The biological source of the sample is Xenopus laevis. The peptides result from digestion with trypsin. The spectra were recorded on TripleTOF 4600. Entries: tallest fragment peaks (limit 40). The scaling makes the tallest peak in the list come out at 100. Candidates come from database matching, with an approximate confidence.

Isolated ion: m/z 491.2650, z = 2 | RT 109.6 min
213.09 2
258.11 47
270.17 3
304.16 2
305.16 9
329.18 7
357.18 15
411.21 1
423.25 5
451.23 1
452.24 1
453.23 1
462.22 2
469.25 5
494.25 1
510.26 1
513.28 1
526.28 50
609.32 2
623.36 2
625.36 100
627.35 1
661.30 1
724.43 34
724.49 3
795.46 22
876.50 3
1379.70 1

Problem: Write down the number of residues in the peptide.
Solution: Number of residues: 9.

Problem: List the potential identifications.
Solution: DAAVVGFFR [0.99]

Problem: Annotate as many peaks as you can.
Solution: 258.11 [b3], 305.16 [y2-NH3], 329.18 [a4], 357.18 [b4], 452.24 [y3-NH3], 469.25 [y3], 526.28 [y4], 625.36 [y5], 724.43 [y6], 795.46 [y7]

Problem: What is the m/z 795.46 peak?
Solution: m/z 795.46 is identified as y7, representing the last 7 residues (AVVGFFR), charge 1+.